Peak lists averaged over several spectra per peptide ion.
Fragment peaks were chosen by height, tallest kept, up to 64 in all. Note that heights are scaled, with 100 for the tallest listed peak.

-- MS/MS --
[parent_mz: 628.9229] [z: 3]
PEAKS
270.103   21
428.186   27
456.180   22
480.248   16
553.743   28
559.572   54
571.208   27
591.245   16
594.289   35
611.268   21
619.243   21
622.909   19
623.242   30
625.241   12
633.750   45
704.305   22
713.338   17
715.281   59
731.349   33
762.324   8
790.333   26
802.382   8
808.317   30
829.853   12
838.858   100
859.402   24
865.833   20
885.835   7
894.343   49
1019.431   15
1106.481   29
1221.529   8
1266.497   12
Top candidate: PGDWYC[Carbamidomethyl]SC[Carbamidomethyl]GAHNFASR, confident
Modified residues: carbamidomethylation on C6 and carbamidomethylation on C8
Molecular formula: C80H109N25O25S2
Theoretical neutral mass: 1883.7468 Da
Explained intensity: 68%
Cleavages seen: 12 of 15
Assigned peaks:
480.248 → y4
594.289 → y5
731.349 → y6
802.382 → y7
859.402 → y8
1019.431 → y9
1106.481 → y10
553.743 → y10^2+
1266.497 → y11
633.750 → y11^2+
715.281 → y12^2+
808.317 → y13^2+
865.833 → y14^2+
894.343 → y15^2+
270.103 → b3
456.180 → b4
619.243 → b5
713.338 → y6-H2O
625.241 → y11-NH3^2+
885.835 → y15-NH3^2+
428.186 → a4
591.245 → a5
622.909 → parent-H2O^3+
623.242 → parent-NH3^3+

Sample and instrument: Organism(s): Zea mays. The experiment used CID for fragmentation.